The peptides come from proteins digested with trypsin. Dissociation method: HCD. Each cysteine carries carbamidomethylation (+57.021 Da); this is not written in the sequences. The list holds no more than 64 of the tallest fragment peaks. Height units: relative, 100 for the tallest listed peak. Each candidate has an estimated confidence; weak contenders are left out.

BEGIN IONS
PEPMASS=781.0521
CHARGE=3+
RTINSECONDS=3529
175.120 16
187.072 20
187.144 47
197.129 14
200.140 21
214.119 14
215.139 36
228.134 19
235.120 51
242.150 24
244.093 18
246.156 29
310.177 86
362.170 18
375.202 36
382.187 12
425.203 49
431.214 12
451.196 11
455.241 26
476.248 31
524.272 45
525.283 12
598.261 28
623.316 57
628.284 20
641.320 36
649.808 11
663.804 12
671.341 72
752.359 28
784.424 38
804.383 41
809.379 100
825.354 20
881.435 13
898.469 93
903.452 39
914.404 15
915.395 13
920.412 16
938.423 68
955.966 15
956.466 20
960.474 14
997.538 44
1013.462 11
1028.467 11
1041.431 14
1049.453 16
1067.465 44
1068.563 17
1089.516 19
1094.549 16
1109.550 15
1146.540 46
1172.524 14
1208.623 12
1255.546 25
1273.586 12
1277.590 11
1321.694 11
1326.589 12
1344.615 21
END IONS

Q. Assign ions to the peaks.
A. 898.469 y7 | 310.177 y2 | 671.341 y5 | 235.120 internal PH | 425.203 y3 | 187.144 a2 | 524.272 y4 | 997.538 y8 | 784.424 y6 | 215.139 b2 | 598.261 internal PHFSE | 200.140 internal NL-28 | 1344.615 b13 | 628.284 b12-18^2+ | 956.466 y17^2+ 13C | 228.134 internal NL | 1089.516 b20-17^2+ | 362.170 internal FVD | 955.966 y17^2+ | 1172.524 b11 | 214.119 internal VN | 197.129 b2-18 | 881.435 y7-17 | 663.804 b13-18^2+ | 1326.589 b13-18 | 431.214 b4 | 382.187 internal PHF | 1208.623 y11-18 | 451.196 internal TDPH | 1028.467 b9

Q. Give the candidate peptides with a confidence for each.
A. LTTDPHFSESGTAVNLFVDYK [confident]
Apparently also in the isolation window: AFVHWYVGEGMEEGEFTEAR/3 at m/z 782.02, with 175.120 y1 | 246.156 y2 | 375.202 y3 | 455.241 b4 | 476.248 y4 | 623.316 y5 | 641.320 b5 | 752.359 y6 | 804.383 b6 | 809.379 y7 | 903.452 b7 | 938.423 y8 | 960.474 b8 | 1067.465 y9 | 1146.540 b10